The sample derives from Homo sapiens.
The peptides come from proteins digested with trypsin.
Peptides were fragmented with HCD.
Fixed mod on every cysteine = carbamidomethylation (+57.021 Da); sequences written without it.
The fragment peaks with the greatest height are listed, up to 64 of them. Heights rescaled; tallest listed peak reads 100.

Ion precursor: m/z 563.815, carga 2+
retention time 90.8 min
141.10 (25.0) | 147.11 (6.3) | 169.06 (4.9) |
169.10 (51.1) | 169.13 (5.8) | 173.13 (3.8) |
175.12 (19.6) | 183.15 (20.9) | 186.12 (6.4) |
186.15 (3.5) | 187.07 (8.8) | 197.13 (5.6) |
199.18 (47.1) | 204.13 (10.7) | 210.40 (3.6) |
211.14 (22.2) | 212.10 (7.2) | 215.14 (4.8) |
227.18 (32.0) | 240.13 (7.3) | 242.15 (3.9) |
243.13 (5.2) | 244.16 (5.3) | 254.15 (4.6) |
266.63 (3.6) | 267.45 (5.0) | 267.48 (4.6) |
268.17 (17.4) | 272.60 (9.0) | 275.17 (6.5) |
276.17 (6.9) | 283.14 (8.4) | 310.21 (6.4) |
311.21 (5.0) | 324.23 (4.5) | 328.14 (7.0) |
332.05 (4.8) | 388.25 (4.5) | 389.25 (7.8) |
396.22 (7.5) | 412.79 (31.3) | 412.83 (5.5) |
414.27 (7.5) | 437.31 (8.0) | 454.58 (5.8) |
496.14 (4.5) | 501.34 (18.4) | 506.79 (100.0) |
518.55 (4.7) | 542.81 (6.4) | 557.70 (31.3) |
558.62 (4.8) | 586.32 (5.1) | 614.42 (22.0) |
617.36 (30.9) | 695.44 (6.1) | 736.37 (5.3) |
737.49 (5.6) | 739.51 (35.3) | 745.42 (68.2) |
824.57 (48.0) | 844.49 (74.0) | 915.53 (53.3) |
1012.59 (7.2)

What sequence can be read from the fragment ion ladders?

The neutral mass is 1125.615 Da for the 2+ precursor at m/z 563.815.

y ladder, read from the C-terminal end, beginning with water plus a proton (19.018):
y1 175.12: +156.10 = R
y2 276.17: +101.05 = T
y3 389.25: +113.08 = L/I
y5 617.36: +228.11 = a gap that fits D + L/I, or E + V, or M + P (order open)
y6 745.42: +128.06 = Q
y7 844.49: +99.07 = V
y8 915.53: +71.04 = A
y9 1012.59: +97.06 = P
What remains between the final y ion and the whole peptide (MH+)? 114.03 = maybe N, or G + G

The b ladder begins at 1.007 (a proton) and is read from the N-terminus:
b2 212.10: +211.09 = a gap that fits N + P (order open)
b3 283.14: +71.04 = A

Together the steps give [gap 114.03]PAVQ[gap 228.11]LTR, with each open stretch written as its mass. Read L as L or I.

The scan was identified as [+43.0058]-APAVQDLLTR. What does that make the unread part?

[+43.0058]-A weighs 114.043, for the gap of 114.03.
DL weighs 228.111, for the gap of 228.11.
The whole peptide comes to 1125.614 Da, against 1125.615 measured.

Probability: 99%
Annotation: 175.12 [y(1)]; 212.10 [b(2)]; 268.17 [internal PAV]; 276.17 [y(2)]; 283.14 [b(3)]; 389.25 [y(3)]; 506.79 [y(9)++]; 617.36 [y(5)]; 745.42 [y(6)]; 844.49 [y(7)]; 915.53 [y(8)]; 1012.59 [y(9)]